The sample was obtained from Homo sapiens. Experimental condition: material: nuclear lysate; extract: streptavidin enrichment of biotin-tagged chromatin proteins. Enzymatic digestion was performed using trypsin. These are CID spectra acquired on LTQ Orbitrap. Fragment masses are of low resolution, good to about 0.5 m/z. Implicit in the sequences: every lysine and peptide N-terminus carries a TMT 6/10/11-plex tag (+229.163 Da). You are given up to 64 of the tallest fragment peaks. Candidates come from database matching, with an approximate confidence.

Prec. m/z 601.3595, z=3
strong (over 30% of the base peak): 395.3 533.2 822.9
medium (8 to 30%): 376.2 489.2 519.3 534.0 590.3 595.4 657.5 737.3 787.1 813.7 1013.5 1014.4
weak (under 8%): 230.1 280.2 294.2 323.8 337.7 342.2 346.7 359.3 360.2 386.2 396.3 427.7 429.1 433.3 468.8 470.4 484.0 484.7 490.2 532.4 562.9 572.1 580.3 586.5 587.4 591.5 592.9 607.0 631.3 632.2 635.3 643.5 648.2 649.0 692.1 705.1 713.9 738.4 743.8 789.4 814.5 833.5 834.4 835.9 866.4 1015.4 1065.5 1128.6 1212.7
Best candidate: KSDFEFTLK (confidence 0.99)
Modified residues: only the fixed ones; Molecular formula: C76[13C]12H139N14[15N]3O22; Precursor mass error: -1.5 ppm; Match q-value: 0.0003; Neutral mass: 1801.057 Da; Stretches of unproven order: none
What each peak is: 376.2 y_1, 489.2 y_2, 590.3 y_3, 737.3 y_4, 866.4 y_5, 1013.5 y_6, 1128.6 y_7, 294.2 b_1^2+, 337.7 b_2^2+, 789.4 b_3, 395.3 b_3^2+, 468.8 b_4^2+, 1065.5 b_5, 533.2 b_5^2+, 607.0 b_6^2+, 657.5 b_7^2+, 713.9 b_8^2+, 595.4 precursor-18^3+, 490.2 y_2 isotope, 591.5 y_3 isotope, 738.4 y_4 isotope, 1014.4 y_6 isotope